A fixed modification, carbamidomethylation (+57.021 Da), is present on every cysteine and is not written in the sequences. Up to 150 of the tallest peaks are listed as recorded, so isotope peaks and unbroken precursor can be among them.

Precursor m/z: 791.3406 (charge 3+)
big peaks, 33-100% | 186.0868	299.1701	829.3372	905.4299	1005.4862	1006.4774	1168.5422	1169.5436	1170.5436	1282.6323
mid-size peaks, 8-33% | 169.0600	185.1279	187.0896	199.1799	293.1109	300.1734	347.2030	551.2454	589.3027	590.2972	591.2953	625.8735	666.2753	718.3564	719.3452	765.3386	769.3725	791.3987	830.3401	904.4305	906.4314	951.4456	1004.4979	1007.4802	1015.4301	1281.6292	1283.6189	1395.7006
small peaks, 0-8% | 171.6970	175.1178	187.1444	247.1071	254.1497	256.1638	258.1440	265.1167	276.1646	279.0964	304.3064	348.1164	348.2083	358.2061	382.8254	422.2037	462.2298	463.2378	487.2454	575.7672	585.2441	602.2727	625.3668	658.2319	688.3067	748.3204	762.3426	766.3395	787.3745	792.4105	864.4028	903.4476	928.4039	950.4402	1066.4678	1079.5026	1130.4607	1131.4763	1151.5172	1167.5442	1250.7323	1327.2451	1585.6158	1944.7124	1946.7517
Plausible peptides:
- ALAEDSTVYEYDSVYDEM(ox)QK | 0.99
Precursor error: -2.1 ppm
Bonds covered: 13 of 19
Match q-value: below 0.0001
Observed mass: 2371.000 Da
Order not shown by the fragments: A1-L2, E4-T7, M18-K20
Interpreted peaks:
mz,ion
185.1279,b2
256.1638,b3
258.1440,y2-NH3
358.2061,y3-CH4SO
422.2037,y3
487.2454,y4-CH4SO
551.2454,y4
602.2727,y5-CH4SO
666.2753,y5
688.3067,b7
765.3386,y6-CH4SO
766.3395,y6-CH4SO isotope
769.3725,b8-H2O
787.3745,b8
829.3372,y6
830.3401,y6 isotope
864.4028,y7-CH4SO
928.4039,y7
950.4402,b9
1015.4301,y8
1066.4678,y9-CH4SO
1079.5026,b10
1130.4607,y9
1585.6158,y12

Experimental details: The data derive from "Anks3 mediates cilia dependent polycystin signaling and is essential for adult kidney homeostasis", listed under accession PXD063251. Species of origin: Mus musculus. The study asks how Anks3 mediates cilia-dependent polycystin signaling in the kidney. Anks3 was immunoprecipitated from primary kidney cell cultures of an inducible Pkd1 conditional mouse line, with (Pkd1 knockout) or without (wild type) in vitro doxycycline induction, three mice each. The Anks3 interactors and phosphorylation changes were compared by label-free proteomics. Conditions of this sample: strain: Pkd1 flox/flox; Pax8rtTA; TetOCre; material: primary kidney cell culture; extract: anti-Anks3 immunoprecipitate, 75 kDa gel band. The peptides result from digestion with trypsin. Instrument = Q Exactive Plus.